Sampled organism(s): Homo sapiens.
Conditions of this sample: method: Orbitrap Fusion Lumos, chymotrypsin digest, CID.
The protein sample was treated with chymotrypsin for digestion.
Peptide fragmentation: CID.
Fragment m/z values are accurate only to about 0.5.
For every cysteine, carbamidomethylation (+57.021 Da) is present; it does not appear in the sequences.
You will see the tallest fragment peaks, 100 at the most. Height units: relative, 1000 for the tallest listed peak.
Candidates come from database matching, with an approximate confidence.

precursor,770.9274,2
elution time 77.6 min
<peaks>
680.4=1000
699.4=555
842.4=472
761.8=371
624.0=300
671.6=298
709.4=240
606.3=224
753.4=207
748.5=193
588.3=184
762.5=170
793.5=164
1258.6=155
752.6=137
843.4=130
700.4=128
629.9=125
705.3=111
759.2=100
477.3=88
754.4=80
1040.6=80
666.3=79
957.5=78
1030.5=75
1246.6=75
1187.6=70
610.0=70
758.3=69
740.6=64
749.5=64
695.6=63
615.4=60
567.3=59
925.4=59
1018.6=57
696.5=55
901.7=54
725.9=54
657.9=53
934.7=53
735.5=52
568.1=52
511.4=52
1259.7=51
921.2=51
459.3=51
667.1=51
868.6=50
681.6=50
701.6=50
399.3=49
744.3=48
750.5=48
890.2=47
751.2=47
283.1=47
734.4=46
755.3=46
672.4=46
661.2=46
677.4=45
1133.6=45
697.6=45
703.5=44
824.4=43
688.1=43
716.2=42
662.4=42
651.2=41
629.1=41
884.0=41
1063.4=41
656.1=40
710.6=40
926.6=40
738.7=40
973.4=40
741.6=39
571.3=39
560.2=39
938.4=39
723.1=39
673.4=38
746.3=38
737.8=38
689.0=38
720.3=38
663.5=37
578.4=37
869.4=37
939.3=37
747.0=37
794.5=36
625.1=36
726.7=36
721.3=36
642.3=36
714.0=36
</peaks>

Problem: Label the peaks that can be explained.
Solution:
m/z 748.5: y6
m/z 973.4: y8
m/z 1030.5: y9
m/z 511.4: b4
m/z 793.5: b7
m/z 1018.6: b9
m/z 1133.6: b10
m/z 1246.6: b11
m/z 624.0: b11++
m/z 680.4: b12++
m/z 761.8: prec-H2O++
m/z 749.5: y6 M+1
m/z 794.5: b7 M+1

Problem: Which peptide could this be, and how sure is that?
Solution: LRQLGPQPQDIIY (0.99)

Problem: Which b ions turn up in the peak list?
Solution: b4, b7, b9, b10, b11 and b12.